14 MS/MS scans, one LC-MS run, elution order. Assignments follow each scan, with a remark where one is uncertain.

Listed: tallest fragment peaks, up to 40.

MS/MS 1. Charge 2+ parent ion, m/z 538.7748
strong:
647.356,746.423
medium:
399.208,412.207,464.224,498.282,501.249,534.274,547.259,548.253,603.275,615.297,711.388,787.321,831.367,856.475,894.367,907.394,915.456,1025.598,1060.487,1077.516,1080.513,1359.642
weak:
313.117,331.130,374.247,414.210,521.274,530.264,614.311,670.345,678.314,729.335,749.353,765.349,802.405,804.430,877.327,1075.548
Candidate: DSQVLC[+57.0215]GAVK (99%)
Error: +1.7 ppm; Matched intensity: 38%; Bond coverage: 5 of 9; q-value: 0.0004; Taxon: Homo sapiens; Observed mass: 1075.535 Da; Peptide ends: one end was not made by the enzyme; Order not shown by the fragments: D1-Q3, G7-A8, V9-K10
Labelled peaks:
b3-18: 313.117
b3: 331.130
y4: 374.247
internal-QVLC[+57.0215]: 501.249
precursor-17^2: 530.264
y5: 534.274
y6: 647.356
y7: 746.423
b8: 831.367

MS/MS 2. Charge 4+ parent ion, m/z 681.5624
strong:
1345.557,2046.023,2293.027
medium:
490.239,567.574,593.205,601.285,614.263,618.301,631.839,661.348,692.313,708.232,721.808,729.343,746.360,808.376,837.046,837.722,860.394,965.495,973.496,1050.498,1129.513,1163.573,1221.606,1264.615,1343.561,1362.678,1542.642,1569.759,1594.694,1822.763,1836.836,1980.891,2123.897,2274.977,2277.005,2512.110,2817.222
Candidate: SQSKPGC[+57.0215]YDNGKHYQINQQWER (90%)
Error: -3.7 ppm; Matched intensity: 35%; Bond coverage: 7 of 21; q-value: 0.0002; Taxon: Homo sapiens; Observed mass: 2722.220 Da; Peptide ends: one end was not made by the enzyme; Order not shown by the fragments: S1-K4, P5-H13, Y14-Q15, W20-R22
Labelled peaks:
y3: 490.239
internal-PGC[+57.0215]YD: 593.205
y4: 618.301
b13-17^2: 721.808
y5-17: 729.343
y5: 746.360
y6: 860.394
y7: 973.496
y9: 1264.615
y12-17: 1569.759
y18-18: 2274.977
y18: 2293.027

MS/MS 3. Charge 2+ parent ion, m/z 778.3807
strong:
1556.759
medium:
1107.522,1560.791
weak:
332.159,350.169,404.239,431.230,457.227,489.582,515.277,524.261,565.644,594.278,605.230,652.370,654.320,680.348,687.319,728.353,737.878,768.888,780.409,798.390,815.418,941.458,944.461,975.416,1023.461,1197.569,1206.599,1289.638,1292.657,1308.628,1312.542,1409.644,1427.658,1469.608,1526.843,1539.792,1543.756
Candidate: TFTVYEYHRPDK (99%)
Error: +0.1 ppm; Matched intensity: 27%; Bond coverage: 7 of 11; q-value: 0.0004; Taxon: Homo sapiens; Observed mass: 1554.747 Da; Peptide ends: one end was not made by the enzyme; Order not shown by the fragments: T1-F2, Y7-R9, P10-D11
Labelled peaks:
b3-18: 332.159
b3: 350.169
b4-18: 431.230
internal-YHR: 457.227
y10^2: 654.320
y6-17: 798.390
y6: 815.418
y7: 944.461
b8-18: 1023.461
y8: 1107.522
b9: 1197.569
y9: 1206.599
y10-18: 1289.638
b11: 1409.644

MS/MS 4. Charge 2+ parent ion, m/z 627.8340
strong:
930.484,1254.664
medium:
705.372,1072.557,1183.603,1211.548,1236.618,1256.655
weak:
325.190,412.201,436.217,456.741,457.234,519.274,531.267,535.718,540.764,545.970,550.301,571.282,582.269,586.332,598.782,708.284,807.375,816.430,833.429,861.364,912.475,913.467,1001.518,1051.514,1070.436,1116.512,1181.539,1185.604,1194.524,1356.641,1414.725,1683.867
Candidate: VT[-18.0106]AAPQSVC[+57.0215]ALR (90%)
Error: -1.3 ppm; Matched intensity: 62%; Bond coverage: 6 of 11; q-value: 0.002; Taxon: Homo sapiens; Observed mass: 1253.653 Da; Order not shown by the fragments: V1-T2, S7-V8, C9-R12
Labelled peaks:
b4: 325.190
y8-18^2: 456.741
y8-17^2: 457.234
y4: 519.274
b6: 550.301
y6: 705.372
y7: 833.429
y8-18: 912.475
y8-17: 913.467
y8: 930.484
y9: 1001.518
y10: 1072.557
precursor: 1254.664

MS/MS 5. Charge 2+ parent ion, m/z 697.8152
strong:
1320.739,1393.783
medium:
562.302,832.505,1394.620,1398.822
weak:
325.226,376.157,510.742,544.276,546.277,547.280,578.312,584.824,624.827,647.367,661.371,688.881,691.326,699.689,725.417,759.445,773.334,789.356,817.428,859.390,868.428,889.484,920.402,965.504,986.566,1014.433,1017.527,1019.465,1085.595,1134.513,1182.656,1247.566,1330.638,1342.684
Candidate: M[+15.9949]LDVMQDHFSR (90%)
Error: +2.9 ppm; Matched intensity: 18%; Bond coverage: 6 of 10; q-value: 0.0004; Taxon: Homo sapiens; Observed mass: 1393.616 Da; Peptide ends: one end was not made by the enzyme; Order not shown by the fragments: Q6-D7, H8-R11
Labelled peaks:
b3: 376.157
y4: 546.277
y6: 789.356
y7: 920.402
y8: 1019.465
y9: 1134.513
y10: 1247.566
precursor: 1394.620

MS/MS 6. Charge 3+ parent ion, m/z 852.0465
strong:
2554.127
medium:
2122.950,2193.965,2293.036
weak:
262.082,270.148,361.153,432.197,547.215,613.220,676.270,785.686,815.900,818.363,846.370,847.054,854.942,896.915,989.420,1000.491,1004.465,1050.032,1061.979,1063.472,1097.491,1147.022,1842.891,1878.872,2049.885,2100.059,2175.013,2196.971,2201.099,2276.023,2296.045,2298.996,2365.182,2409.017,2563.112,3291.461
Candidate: TC[+57.0215]VADESAENC[+57.0215]DKSLH[+57.0215]TLFGDK (15%); else TC[+57.0215]VADESAENC[+57.0215]DK[+57.0215]SLHTLFGDK (5%); else TC[+57.0215]VADESAENC[+57.0215]D[+57.0215]KSLHTLFGDK (5%); else TC[+57.0215]VADESAENC[+57.0215]DKSLHTLFGD[+57.0215]K (5%)
The peaks do not settle the modification site.
Observed mass: 2553.118 Da
Labelled peaks under the best match:
b2: 262.082
b3: 361.153
b4: 432.197
b5: 547.215
b6: 676.270
y21^3: 818.363
precursor-17^3: 846.370
y17^2: 1004.465
y18^2: 1061.979
y19^2: 1097.491
y20^2: 1147.022
y16: 1878.872
y18: 2122.950
y19: 2193.965
y20-17: 2276.023
y20: 2293.036
precursor: 2554.127

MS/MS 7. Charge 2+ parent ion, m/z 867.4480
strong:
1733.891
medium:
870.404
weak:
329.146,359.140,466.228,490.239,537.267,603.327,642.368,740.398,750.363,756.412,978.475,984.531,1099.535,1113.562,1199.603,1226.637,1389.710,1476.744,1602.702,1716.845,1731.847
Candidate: SGLSYLELDNPAGNKR (90%)
Error: +4.1 ppm; Matched intensity: 15%; Bond coverage: 7 of 15; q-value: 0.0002; Taxon: Homo sapiens; Observed mass: 1732.881 Da; Peptide ends: one end was not made by the enzyme; Order not shown by the fragments: S1-L3, L8-D9, P11-R16
Labelled peaks:
y6: 642.368
b7: 750.363
y7: 756.412
b9: 978.475
y10: 1113.562
y11: 1226.637
y12: 1389.710
y13: 1476.744

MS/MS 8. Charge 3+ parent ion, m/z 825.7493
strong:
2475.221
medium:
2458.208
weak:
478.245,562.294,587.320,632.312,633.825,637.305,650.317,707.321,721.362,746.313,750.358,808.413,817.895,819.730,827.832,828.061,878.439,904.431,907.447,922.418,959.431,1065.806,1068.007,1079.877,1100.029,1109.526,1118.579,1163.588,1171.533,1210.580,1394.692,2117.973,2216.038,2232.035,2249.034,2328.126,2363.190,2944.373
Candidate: ILNN[+0.9840]GHAFNVEFDDSQDKAVLK (85%)
Error: +7.4 ppm; Matched intensity: 66%; Bond coverage: 9 of 21; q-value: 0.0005; Taxon: Homo sapiens; Observed mass: 2474.226 Da; Order not shown by the fragments: N4-H6, F8-V10, D13-D17, K18-V20, L21-K22
Labelled peaks:
b6-18: 632.312
b6: 650.317
b7: 721.362
y20^3: 750.358
precursor-18^3: 819.730
y16-18^2: 904.431
b17^2: 959.431
y19^2: 1068.007
y10: 1118.579
b11: 1210.580
y12: 1394.692
y19-17: 2117.973
b20: 2216.038
y20-17: 2232.035
y20: 2249.034
precursor: 2475.221

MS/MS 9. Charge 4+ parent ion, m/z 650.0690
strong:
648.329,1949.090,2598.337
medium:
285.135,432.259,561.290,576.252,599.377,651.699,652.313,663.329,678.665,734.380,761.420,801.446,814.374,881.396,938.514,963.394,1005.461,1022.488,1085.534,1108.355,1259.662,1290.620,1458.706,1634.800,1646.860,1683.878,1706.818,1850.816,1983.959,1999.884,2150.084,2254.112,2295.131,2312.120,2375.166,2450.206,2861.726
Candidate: FHYLETGNHWNIFHSDPLIEK (80%)
Observed mass: 2596.247 Da
Labelled peaks:
b2: 285.135
b4: 561.290
y5: 599.377
y11-17^2: 648.329
y7: 801.446
y8: 938.514
y18: 2150.084
y19-18: 2295.131
y20: 2450.206

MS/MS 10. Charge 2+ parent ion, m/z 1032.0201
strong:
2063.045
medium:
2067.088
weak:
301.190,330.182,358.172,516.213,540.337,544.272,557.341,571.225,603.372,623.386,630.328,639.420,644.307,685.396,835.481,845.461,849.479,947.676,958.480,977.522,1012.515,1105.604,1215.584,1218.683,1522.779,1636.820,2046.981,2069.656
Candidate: ASQGISS[+27.9949]WLAWYQQKPGK (30%)
Observed mass: 2062.026 Da
Labelled peaks:
y3: 301.190
b6: 544.272
y5: 557.341
y6: 685.396
b9: 958.480
b11: 1215.584
y10: 1218.683
precursor: 2063.045

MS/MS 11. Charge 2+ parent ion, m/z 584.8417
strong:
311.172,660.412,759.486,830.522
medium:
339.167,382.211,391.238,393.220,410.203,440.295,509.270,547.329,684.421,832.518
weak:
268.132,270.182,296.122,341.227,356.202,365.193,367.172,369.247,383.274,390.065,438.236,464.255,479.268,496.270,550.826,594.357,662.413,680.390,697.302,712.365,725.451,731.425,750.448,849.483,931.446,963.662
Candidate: AD[-18.0106]GLAVIGVLMK (35%)
Observed mass: 1167.669 Da
Labelled peaks:
internal-D[-18.0106]GL: 268.132
internal-VIG: 270.182
a4: 311.172
b4: 339.167
a5: 382.211
y3: 391.238
b5: 410.203
b6: 509.270
y5: 547.329
y6: 660.412
y7: 759.486
y8: 830.522

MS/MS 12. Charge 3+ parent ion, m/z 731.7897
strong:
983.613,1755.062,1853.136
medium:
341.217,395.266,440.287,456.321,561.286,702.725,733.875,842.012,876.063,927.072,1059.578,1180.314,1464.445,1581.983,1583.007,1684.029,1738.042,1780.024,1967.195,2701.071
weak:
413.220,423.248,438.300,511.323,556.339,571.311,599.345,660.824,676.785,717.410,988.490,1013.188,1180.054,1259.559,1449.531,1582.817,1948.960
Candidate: LNLVATPLFLKPGIPYPIKV (90%)
Error: +6.2 ppm; Matched intensity: 44%; Bond coverage: 7 of 19; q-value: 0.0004; Taxon: Homo sapiens; Observed mass: 2192.347 Da; Peptide ends: one end was not made by the enzyme; Order not shown by the fragments: L1-N2, P7-L10, K11-Y16, P17-V20
Labelled peaks:
b3: 341.217
b4: 440.287
y4: 456.321
b5: 511.323
y10^2: 556.339
y15^2: 842.012
y17^2: 927.072
y18^2: 983.613
y14: 1581.983
b16: 1738.042
y17: 1853.136

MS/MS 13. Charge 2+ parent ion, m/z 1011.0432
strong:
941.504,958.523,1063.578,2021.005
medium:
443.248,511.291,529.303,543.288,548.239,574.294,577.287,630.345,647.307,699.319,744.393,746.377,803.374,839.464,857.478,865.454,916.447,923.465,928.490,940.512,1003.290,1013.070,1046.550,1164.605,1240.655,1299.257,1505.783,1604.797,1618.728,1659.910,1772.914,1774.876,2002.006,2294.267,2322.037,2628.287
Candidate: NSITLTNLTPGTEYVVSIV (90%)
Error: -0.5 ppm; Matched intensity: 44%; Bond coverage: 6 of 18; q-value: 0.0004; Taxon: Homo sapiens; Observed mass: 2020.072 Da; Peptide ends: one end was not made by the enzyme; Order not shown by the fragments: N1-L5, P10-V15, V16-V19
Labelled peaks:
b5-18: 511.291
b5: 529.303
internal-PGTEY: 548.239
b6: 630.345
internal-PGTEYV: 647.307
b7: 744.393
b8-18: 839.464
b8: 857.478
b9-18: 940.512
b9-17: 941.504
b9: 958.523
y10: 1063.578
y11: 1164.605
b15: 1604.797
b17-18: 1772.914

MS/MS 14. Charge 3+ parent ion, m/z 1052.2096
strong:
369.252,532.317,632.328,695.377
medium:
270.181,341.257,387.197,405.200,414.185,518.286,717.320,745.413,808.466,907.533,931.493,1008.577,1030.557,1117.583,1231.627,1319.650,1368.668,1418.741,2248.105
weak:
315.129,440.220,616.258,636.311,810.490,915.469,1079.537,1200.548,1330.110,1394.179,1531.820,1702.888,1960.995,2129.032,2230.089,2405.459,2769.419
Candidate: [+43.0058]-LLVYYIVTGEQTAELVSDSVWLNIEEK (90%)
Error: -1.6 ppm; Matched intensity: 83%; Bond coverage: 18 of 26; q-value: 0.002; Taxon: Homo sapiens; Observed mass: 3153.607 Da; Order not shown by the fragments: L1-L2, G9-E10, Q11-E14, S17-D18, E25-K27
Labelled peaks:
b2: 270.181
internal-GEQ: 315.129
a3: 341.257
b3: 369.252
y3: 405.200
internal-YYI: 440.220
y4: 518.286
b4: 532.317
y5: 632.328
b5: 695.377
y6: 745.413
b6: 808.466
b7: 907.533
y7: 931.493
b8: 1008.577
y8: 1030.557
y9: 1117.583
y11: 1319.650
y12: 1418.741
y13: 1531.820
y17: 1960.995
y19-18: 2129.032
y20-18: 2230.089
y20: 2248.105

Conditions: Species: Homo sapiens. The study asks which factors drive structural valve deterioration of bioprosthetic heart valves fixed with ethylene glycol diglycidyl ether (EGDE) instead of glutaraldehyde. Proteomes of EGDE-treated bioprosthetic valves explanted because of structural valve deterioration were compared with native aortic valves excised for calcific aortic valve disease. Leaflet tissue homogenised in T-PER with protease inhibitors, acetone precipitation, urea, DTT/iodoacetamide, trypsin digestion, C18 ZipTip desalting; nanoUHPLC C18 (Bruker Fifteen column), timsTOF Pro DDA-PASEF, positive mode. Proteins were cut into peptides with trypsin.